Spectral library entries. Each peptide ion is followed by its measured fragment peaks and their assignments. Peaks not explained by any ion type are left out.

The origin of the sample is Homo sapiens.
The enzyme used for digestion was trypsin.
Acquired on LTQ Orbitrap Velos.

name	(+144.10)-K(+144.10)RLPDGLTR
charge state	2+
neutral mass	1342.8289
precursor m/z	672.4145
Mass;Rel. Int.;ion
112.086;6;immonium R-NH3
157.107;4;y_1-H2O
158.091;11;y_1-NH3
175.118;48;y_1
259.138;14;y_2-NH3
270.107;4;int PDG
276.164;4;y_2
417.303;3;b_1
428.259;4;y_4-H2O
429.241;5;y_4-NH3
441.273;11;b_5-NH3^2+
446.268;100;y_4
449.786;25;b_5^2+
469.783;7;b_6-NH3^2+
478.297;9;b_6^2+
534.837;3;b_7^2+
556.377;14;b_2-NH3
573.405;12;b_2
658.348;11;y_6
658.492;4;a_3
663.409;7;parent-H2O^2+
663.905;25;parent-NH3^2+
669.460;14;b_3-NH3
771.430;9;y_7
881.537;14;b_5-NH3
898.565;27;b_5
$$$$
Assignment confidence: high, 90%